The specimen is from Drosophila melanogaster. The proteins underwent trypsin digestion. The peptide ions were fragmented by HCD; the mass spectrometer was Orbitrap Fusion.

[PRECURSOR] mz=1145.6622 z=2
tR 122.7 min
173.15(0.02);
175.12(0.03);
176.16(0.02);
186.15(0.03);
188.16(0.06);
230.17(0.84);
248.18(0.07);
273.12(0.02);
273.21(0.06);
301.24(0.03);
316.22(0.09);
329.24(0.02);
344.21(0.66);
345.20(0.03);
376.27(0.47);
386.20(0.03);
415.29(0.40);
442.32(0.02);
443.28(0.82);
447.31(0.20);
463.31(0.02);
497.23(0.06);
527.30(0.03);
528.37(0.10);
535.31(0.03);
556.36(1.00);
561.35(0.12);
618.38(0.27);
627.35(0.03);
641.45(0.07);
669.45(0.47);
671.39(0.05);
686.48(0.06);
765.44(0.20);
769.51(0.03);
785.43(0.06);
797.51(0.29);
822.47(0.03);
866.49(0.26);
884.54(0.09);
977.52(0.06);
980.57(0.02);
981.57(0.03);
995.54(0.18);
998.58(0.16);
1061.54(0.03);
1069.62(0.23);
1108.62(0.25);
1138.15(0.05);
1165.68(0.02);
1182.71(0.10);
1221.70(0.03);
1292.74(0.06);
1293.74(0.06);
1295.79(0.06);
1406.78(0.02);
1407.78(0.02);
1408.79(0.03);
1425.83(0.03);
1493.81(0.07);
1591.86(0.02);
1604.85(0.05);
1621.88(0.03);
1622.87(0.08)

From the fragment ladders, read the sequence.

For the precursor at m/z 1145.6622 in charge state 2+, the neutral mass is 2289.310 Da.

y series from the C-terminal end, starting value H2O + H+ (19.018):
y1 376.27: +357.25 = K(+229.16)
y2 447.31: +71.04 = A
y3 561.35: +114.04 = N
y4 618.38: +57.03 = G
y5 765.44: +147.06 = F
y6 866.49: +101.05 = T
y7 995.54: +129.05 = E
y8 1108.62: +113.08 = L/I
y9 1221.70: +113.08 = L/I
y10 1292.74: +71.04 = A
y11 1406.78: +114.04 = N
y12 1493.81: +87.03 = S
y13 1621.88: +128.07 = Q
Remaining mass between the last y ion and MH+: 668.44 = a gap of unknown composition

b series, N-terminal end first, starting from the mass of a proton (1.007):
b1 344.21: +343.20 = N with the terminal +229.16
b2 443.28: +99.07 = V
b3 556.36: +113.08 = L/I
b4 669.45: +113.09 = L/I
b5 797.51: +128.06 = Q
b6 884.54: +87.03 = S
b7 998.58: +114.04 = N
b8 1069.62: +71.04 = A
b9 1182.71: +113.09 = L/I
b10 1295.79: +113.08 = L/I

The spectrum matches [TMT6plex]-NVLIQSNAILETFGNAK[TMT6plex], whose calculated mass is 2289.310 Da. These steps cannot tell L from I.

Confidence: 0.99
Peak annotations:
556.36 b3
230.17 intact tag
443.28 b2
344.21 b1
376.27 y1
669.45 b4
415.29 a2
797.51 b5
618.38 y4
866.49 y6
1108.62 y8
1069.62 b8
765.44 y5
447.31 y2
995.54 y7
998.58 b7
561.35 y3
1182.71 b9
528.37 a3
316.22 a1
884.54 b6
641.45 a4
1493.81 y12
1293.74 y10 isotope
1292.74 y10
1295.79 b10
977.52 y7-H2O
1604.85 y13-NH3
1221.70 y9
769.51 a5
1621.88 y13
386.20 internal SNAI
981.57 b7-H2O isotope
1408.79 y11 2nd isotope
1407.78 y11 isotope
1406.78 y11
273.12 internal SNA
980.57 b7-H2O
1165.68 b9-NH3